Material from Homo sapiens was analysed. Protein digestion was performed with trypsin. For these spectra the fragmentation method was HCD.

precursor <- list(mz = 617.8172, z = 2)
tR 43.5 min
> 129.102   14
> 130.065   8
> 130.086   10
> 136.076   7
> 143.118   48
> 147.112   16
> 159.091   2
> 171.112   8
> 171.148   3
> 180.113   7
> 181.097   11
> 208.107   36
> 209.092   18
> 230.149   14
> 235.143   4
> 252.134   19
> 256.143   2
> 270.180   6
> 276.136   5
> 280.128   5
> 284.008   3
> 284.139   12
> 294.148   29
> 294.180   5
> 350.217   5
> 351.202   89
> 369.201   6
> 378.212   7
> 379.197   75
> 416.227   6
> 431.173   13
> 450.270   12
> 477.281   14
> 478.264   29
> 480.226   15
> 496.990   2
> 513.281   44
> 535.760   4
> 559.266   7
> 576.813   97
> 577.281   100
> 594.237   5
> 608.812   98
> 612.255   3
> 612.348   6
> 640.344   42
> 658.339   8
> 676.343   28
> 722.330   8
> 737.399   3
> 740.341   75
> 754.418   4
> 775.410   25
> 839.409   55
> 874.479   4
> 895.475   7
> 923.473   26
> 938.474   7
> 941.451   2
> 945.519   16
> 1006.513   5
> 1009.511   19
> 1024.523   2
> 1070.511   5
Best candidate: QPAVVYPWM(ox)K (confidence 99%)
Formula: C59H87N13O14S; Precursor error: -1.4 ppm; Explained intensity: 75%; Bonds covered: 8 of 9; Protein match: Homeobox protein Hox-D4 (HOXD4, P09016); Position in protein: 129-138; Organism: Homo sapiens; Observed mass: 1233.620 Da; Residues the ladder does not order: Q1-P2
Ions assigned: y(1) at 147.112, y(2) at 294.148, y(3) at 480.226, y(4) at 577.281, y(5) at 740.341, y(6) at 839.409, y(7) at 938.474, y(8) at 1009.511, y(1)-H2O at 129.102, y(1)-NH3 at 130.086, y(2)-CH4SO at 230.149, y(2)-H2O at 276.136, y(3)-CH4SO at 416.227, y(4)-CH4SO at 513.281, y(4)-H2O at 559.266, y(5)-CH4SO at 676.343, y(6)-CH4SO at 775.410, y(7)-CH4SO at 874.479, y(8)-CH4SO at 945.519, b(2)-H2O at 208.107, b(2)-NH3 at 209.092, b(3)-NH3 at 280.128, b(4)-H2O at 378.212, b(4)-NH3 at 379.197, b(5)-H2O at 477.281, b(5)-NH3 at 478.264, b(6)-H2O at 640.344, b(7)-H2O at 737.399, b(8)-H2O at 923.473, b(9)-CH4SO at 1024.523, b(9)-H2O at 1070.511, precursor-H2O 2+ at 608.812, int AV-CO at 143.118, int AV at 171.112, int PW-CO at 256.143, int AVV at 270.180, int PW at 284.139, int PWM(ox) at 431.173, int YPWM(ox) at 594.237, immonium Y at 136.076, immonium W at 159.091